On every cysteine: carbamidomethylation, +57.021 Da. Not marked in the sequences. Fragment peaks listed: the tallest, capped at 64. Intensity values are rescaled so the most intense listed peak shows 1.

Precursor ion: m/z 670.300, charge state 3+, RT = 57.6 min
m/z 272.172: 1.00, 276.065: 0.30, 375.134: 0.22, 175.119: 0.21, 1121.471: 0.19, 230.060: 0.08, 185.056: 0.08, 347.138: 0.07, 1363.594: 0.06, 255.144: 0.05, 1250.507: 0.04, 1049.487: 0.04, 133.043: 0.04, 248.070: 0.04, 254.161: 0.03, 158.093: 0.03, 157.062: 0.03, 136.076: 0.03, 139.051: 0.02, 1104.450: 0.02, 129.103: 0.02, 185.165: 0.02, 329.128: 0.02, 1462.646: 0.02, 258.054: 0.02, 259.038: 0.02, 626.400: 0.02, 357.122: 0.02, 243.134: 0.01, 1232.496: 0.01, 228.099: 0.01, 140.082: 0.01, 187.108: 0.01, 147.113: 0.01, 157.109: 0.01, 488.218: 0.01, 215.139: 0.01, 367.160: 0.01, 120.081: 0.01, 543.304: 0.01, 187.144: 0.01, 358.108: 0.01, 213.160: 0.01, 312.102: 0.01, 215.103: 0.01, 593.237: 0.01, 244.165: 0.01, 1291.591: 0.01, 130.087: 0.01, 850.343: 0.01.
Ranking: {"CDVLEPGTMQGYDRDPR": "fairly high, 90%"}
Theoretical neutral mass: 2007.8779 Da | Matched intensity: 73% | Bond coverage: 6 of 16 | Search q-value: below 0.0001 | Protein's organism: Proteus mirabilis | Precursor neutral mass: 2007.878 Da | Residues the ladder does not order: C1-D2, E5-D13, R14-D15
Peak assignments: 175.119 is y1, 272.172 is y2, 543.304 is y4, 276.065 is b2, 375.134 is b3, 488.218 is b4, 157.109 is y1-H2O, 158.093 is y1-NH3, 254.161 is y2-H2O, 255.144 is y2-NH3, 258.054 is b2-H2O, 357.122 is b3-H2O, 133.043 is a1, 248.070 is a2, 347.138 is a3, 185.165 is internal VL-CO, 187.108 is internal DV-CO, 213.160 is internal VL, 215.103 is internal DV, 215.139 is internal LE-CO, 243.134 is internal LE, 136.076 is immonium Y

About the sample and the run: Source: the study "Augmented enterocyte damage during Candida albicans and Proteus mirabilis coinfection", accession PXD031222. The study covers Candida albicans and Proteus mirabilis HI4320. Conditions of this sample: strain: HI4320; medium: KBM cell culture medium; treatment: none (unconditioned medium); time: 5 h. Enzyme: trypsin. Acquisition instrument: Q Exactive HF.